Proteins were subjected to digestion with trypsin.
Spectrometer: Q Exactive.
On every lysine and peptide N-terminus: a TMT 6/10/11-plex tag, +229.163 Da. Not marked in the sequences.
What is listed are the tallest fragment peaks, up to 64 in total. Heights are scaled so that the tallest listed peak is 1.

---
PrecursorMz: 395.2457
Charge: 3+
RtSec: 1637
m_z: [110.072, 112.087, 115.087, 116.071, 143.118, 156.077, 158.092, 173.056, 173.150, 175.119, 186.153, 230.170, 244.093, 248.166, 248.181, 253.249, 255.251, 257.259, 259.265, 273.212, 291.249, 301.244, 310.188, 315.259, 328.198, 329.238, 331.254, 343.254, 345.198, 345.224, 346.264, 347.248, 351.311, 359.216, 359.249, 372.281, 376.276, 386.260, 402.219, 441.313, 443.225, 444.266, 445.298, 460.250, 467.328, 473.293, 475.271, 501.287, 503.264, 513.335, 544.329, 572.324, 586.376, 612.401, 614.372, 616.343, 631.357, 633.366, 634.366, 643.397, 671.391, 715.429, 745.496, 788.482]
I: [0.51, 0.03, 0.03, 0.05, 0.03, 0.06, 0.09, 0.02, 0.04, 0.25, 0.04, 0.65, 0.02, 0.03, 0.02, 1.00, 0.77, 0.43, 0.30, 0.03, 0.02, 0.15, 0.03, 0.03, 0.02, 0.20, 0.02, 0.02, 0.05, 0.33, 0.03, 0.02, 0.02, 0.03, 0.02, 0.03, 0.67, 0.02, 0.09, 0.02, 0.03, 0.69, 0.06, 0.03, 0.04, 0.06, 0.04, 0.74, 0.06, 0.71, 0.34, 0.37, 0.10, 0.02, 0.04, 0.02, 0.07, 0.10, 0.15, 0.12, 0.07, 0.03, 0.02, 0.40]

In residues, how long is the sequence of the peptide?
7 residues long.

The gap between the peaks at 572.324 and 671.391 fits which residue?
The distance between the peaks is 99.067, which fits the residue mass of valine (V), 99.068.

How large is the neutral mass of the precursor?
First m/z − 1.00728, then × 3: 1182.715 Da.

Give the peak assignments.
{"y1 +K": 376.276, "y2 +H": 513.335, "y3 +V": 612.401, "b1 +V": 329.238, "b2 +N[+0.9840]": 444.266, "b3 +G": 501.287, "b4 +A": 572.324, "b5 +V": 671.391, "y1-NH3": 359.249, "a1": 301.244, "a3": 473.293, "a4": 544.329, "a5": 643.397, "N[+0.9840]G internal": 173.056, "N[+0.9840]GA internal": 244.093, "imm H": 110.072, "tag ion": 230.170}

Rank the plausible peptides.
VN[+0.9840]GAVHK (prob. 99%)

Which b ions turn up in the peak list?
b1, b2, b3, b4 and b5.

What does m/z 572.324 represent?
Identity of m/z 572.324: b4 - the first 4 residues (VNGA), charge 1+.

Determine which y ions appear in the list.
y1, y2 and y3.

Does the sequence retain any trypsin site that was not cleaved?
None.